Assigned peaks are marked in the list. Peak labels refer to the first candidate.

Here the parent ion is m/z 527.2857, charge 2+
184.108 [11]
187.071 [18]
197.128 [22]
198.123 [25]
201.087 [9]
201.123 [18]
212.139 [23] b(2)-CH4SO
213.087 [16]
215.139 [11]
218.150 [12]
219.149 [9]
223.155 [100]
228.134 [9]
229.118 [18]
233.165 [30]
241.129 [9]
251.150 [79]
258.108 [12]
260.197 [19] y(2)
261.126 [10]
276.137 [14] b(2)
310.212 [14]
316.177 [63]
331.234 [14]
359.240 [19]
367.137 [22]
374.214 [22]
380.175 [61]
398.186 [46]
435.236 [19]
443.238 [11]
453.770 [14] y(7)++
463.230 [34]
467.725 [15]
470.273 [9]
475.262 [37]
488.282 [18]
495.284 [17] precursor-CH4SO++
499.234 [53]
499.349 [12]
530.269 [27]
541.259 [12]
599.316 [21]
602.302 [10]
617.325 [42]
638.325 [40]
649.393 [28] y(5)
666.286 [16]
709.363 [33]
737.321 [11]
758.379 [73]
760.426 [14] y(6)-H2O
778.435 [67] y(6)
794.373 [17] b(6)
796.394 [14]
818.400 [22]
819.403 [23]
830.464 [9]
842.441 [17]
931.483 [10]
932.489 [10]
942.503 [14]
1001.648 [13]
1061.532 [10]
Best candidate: M[+15.9949]KELEFLK
Assignment confidence: fairly high
Mods: oxidation on M1
Chemical formula: C48H80N10O14S
Calculated mass: 1052.5576 Da
Mass error: -0.7 ppm
Explained intensity: 14%
Backbone bonds with an ion: 4 of 7
From protein: Methylenetetrahydrofolate reductase (metF, Q8KCP5)
Residues: 160-167
Species: Chlorobaculum tepidum
Neutral mass: 1052.557 Da

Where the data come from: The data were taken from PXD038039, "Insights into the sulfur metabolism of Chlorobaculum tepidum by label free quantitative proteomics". Source organism: Chlorobaculum tepidum TLS. The sample: material: whole cell lysate; time: 20 hours post incubation. The protease here was trypsin. Acquired with HCD fragmentation.